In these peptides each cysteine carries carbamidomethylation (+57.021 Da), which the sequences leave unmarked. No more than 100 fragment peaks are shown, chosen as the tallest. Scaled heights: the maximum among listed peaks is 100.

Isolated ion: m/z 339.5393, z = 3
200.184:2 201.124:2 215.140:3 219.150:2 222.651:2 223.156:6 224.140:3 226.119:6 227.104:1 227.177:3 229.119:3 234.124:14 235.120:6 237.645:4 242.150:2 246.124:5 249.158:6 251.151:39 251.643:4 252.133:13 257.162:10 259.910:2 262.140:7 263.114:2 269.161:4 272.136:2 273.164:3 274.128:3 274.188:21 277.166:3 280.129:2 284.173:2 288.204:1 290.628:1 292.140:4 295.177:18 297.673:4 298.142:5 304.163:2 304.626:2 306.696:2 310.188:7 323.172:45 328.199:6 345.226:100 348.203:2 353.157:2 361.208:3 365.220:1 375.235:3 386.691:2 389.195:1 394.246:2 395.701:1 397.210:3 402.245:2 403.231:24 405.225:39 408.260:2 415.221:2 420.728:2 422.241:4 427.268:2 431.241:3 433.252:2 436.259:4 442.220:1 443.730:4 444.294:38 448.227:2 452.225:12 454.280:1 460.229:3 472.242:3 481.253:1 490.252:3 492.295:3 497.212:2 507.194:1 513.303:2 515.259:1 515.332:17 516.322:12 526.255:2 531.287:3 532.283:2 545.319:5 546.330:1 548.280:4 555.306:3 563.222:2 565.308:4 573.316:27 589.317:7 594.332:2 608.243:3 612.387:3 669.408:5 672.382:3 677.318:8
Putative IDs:
#1 IHPGPAVAVR (confidence 0.99)
Modified residues: none
Theoretical neutral mass: 1015.5927 Da
Mass error: +3.3 ppm
Intensity explained: 61%
Bonds covered: 7 of 9
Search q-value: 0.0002
Organism: Galleria mellonella
Precursor neutral mass: 1015.596 Da
Order not fixed by the main ion series: I1-H2, V9-R10
Interpreted peaks: 274.188 = y2, 345.226 = y3, 444.294 = y4, 222.651 = y4^2, 515.332 = y5, 612.387 = y6, 306.696 = y6^2, 669.408 = y7, 251.151 = b2, 348.203 = b3, 405.225 = b4, 251.643 = b5^2, 573.316 = b6, 672.382 = b7, 257.162 = y2-NH3, 328.199 = y3-NH3, 427.268 = y4-NH3, 555.306 = b6-H2O, 223.156 = a2, 545.319 = a6, 226.119 = internal GPA, 235.120 = internal HP, 242.150 = internal AVA, 252.133 = internal PGP, 292.140 = internal HPG, 323.172 = internal PGPA, 389.195 = internal HPGP, 422.241 = internal PGPAV

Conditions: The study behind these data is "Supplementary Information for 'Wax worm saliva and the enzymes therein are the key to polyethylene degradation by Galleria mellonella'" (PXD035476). Sample species: Galleria mellonella. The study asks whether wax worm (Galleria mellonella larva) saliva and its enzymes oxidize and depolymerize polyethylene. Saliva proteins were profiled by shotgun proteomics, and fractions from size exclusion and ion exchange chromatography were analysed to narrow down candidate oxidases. Saliva diluted in Tris-Cl/NaCl/DTT/glycerol buffer; tryptic peptides separated on Easy-nLC 1000 with PepMap C18 (15 cm), 60 min gradient; Q Exactive HF, data-dependent top-15 HCD, positive mode; Sequest/Proteome Discoverer search. Experimental condition: material: saliva; time: larva; medium: beeswax. The digest was prepared with trypsin. Spectrometer: Q Exactive HF.